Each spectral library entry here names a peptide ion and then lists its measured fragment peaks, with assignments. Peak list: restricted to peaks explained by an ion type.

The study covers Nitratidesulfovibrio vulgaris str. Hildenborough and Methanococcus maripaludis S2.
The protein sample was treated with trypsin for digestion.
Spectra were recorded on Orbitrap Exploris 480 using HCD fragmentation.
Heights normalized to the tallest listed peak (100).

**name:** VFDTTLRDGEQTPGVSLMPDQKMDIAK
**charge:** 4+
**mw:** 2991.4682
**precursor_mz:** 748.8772
m/z (Th)	Rel. Int.	annotation
104.053	8	imm. M
120.081	51	imm. F
129.102	12	y1-H2O
147.113	10	y1
155.082	11	internal PG
201.124	5	y2-NH3
215.140	11	internal TL
218.151	10	y2
219.150	69	a2
247.145	24	b2
254.150	9	internal PGV
263.104	5	internal FD
331.236	8	y3
362.172	10	b3
408.722	5	b7-NH3²⁺
454.268	11	internal PGVSL
523.271	37	y9²⁺
543.951	22	y15³⁺
559.264	5	b10-NH3²⁺
577.302	5	y5
585.305	11	internal PGVSLM
588.793	14	y10²⁺
659.345	6	b6-H2O
688.853	12	y12²⁺
705.391	5	y6
715.306	6	internal PDQKMD
766.898	7	y14²⁺
800.395	7	b15-NH3²⁺
815.423	61	y15²⁺
833.453	11	b7
865.941	9	y16²⁺
916.118	16	y25³⁺
948.479	5	b8
965.142	9	y26³⁺
1045.537	100	y9
1117.513	28	b10-NH3
1134.548	13	b10
1176.576	22	y10
1262.610	7	b11
1289.657	7	y11
1363.645	13	b12
1364.666	7	y25-H2O²⁺
1376.700	15	y12
//
Chance of being right: 0.99

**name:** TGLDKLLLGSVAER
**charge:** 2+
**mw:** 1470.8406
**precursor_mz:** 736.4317
m/z (Th)	Rel. Int.	annotation
102.055	2	imm. E
159.077	7	b2
175.120	13	y1
201.124	2	internal LD-CO
229.119	2	internal LD
244.131	17	internal DK
244.167	4	a3
272.162	7	b3
286.141	3	internal GLD
304.165	2	y2
357.215	4	internal LDK
358.173	2	y3-NH3
369.179	2	b4-H2O
375.198	4	y3
387.189	28	b4
414.238	2	y8-NH3²⁺
470.301	4	internal LDKL
474.270	4	y4
497.274	6	b5-H2O
515.285	16	b5
543.341	17	y10²⁺
561.302	9	y5
600.852	10	y11²⁺
610.359	18	b6-H2O
618.323	75	y6
628.369	43	b6
657.397	5	y12²⁺
685.912	6	y13²⁺
723.450	3	b7-H2O
727.424	16	prec-H2O²⁺
731.408	72	y7
741.455	28	b7
826.544	3	a8
844.493	100	y8
854.545	19	b8
957.577	74	y9
1085.673	14	y10
1200.698	14	y11
//
Chance of being right: 0.99

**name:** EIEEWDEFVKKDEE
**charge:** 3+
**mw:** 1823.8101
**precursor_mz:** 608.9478
m/z (Th)	Rel. Int.	annotation
102.055	61	a1
120.081	36	imm. F
159.092	41	imm. W
215.140	100	a2
225.124	28	b2-H2O
243.135	16	b2
245.077	17	internal DE
259.093	31	y2-H2O
302.114	11	internal WD
354.166	14	b3-H2O
447.733	14	y7²⁺
503.249	13	y8-H2O²⁺
512.255	26	y8²⁺
520.226	26	y4
569.769	59	y9²⁺
648.324	39	y5
653.803	12	y10-H2O²⁺
654.295	18	y10-NH3²⁺
662.809	82	y10²⁺
718.320	44	y11-H2O²⁺
727.330	45	y11²⁺
747.396	36	y6
782.846	45	y12-H2O²⁺
791.853	58	y12²⁺
894.461	29	y7
1023.504	19	y8
1138.536	24	y9
//
Chance of being right: 0.99

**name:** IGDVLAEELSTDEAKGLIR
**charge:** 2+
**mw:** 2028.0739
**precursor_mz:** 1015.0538
m/z (Th)	Rel. Int.	annotation
175.120	24	y1
185.130	6	internal LA
213.161	8	internal VL
272.126	15	internal GDV
286.141	44	b3
288.204	7	y2
357.217	43	a4
385.210	57	b4
399.229	10	internal DVLA
458.312	27	y4
498.294	20	b5
541.341	7	a6
569.332	13	b6
586.409	10	y5
657.446	15	y6
698.375	13	b7
766.409	19	y14²⁺
786.486	26	y7
822.948	22	y15²⁺
827.418	30	b8
872.486	9	y16²⁺
872.980	17	y16²⁺ M+1
901.524	17	y8
940.508	10	b9
958.509	7	y18²⁺
959.003	12	y18²⁺ M+1
1002.566	34	y9
1006.052	12	prec-H2O²⁺
1006.546	29	prec-NH3²⁺
1089.596	100	y10
1202.681	56	y11
1331.720	50	y12
1443.745	7	y13-NH3
1460.767	54	y13
1531.807	56	y14
1644.901	18	y15
//
Chance of being right: 0.99

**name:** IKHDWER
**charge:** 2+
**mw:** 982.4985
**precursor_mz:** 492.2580
m/z (Th)	Rel. Int.	annotation
110.071	11	imm. H
112.087	1	imm. R-NH3
175.119	10	y1
224.176	1	b2-H2O
225.160	2	b2-NH3
242.186	8	b2
253.094	4	internal HD
304.162	1	y2
361.234	3	b3-H2O
362.666	1	y5-H2O²⁺
371.667	89	y5²⁺
379.245	2	b3
426.712	2	y6-H2O²⁺
427.203	6	y6-NH3²⁺
435.715	29	y6²⁺
483.253	4	prec-H2O²⁺
483.748	3	prec-NH3²⁺
490.241	24	y3
494.273	1	b4
568.216	2	internal HDWE
588.237	1	y4-NH3
605.269	35	y4
724.311	1	y5-H2O
725.301	4	y5-NH3
742.328	100	y5
809.396	1	b6
870.423	9	y6
//
Chance of being right: 0.99